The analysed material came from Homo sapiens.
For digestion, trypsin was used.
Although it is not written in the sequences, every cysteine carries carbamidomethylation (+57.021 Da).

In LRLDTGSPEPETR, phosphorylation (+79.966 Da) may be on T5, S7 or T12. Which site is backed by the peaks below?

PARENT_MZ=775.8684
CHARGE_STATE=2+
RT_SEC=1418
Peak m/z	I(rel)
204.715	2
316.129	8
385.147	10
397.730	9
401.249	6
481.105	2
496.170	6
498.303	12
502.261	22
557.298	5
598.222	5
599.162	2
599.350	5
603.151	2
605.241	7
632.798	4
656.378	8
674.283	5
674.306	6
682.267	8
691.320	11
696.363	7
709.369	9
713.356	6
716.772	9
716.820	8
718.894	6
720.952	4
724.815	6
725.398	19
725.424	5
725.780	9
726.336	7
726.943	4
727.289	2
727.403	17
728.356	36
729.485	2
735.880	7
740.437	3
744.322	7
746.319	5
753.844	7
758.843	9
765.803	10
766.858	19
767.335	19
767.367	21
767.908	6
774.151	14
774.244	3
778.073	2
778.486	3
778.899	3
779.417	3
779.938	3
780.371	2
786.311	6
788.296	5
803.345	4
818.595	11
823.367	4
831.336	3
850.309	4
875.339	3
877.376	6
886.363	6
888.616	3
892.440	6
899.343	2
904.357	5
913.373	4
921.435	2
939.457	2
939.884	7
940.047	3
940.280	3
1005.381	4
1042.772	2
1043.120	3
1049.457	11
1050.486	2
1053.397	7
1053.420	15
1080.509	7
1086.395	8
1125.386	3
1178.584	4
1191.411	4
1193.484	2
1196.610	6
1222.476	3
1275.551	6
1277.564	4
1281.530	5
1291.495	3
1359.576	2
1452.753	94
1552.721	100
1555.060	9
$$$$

Localized to S7: LRLDTGS[Phospho]PEPETR. The signal assigned to b5 at 599.350 and b6 at 656.378 is compatible with S7 and not with T5. The ion evidence from y4 at 502.261, y6 at 728.356 and b9 at 1049.457 matches a modified S7 and not a modification on T12.

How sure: 0.99
Labelled peaks: 502.261 [y4] | 728.356 [y6] | 1053.420 [y9] | 1281.530 [y11] | 498.303 [b4] | 599.350 [b5] | 656.378 [b6] | 823.367 [b7] | 1049.457 [b9] | 1275.551 [b11] | 725.398 [b7-H3PO4] | 1359.576 [b12-NH3] | 766.858 [precursor-H2O^2]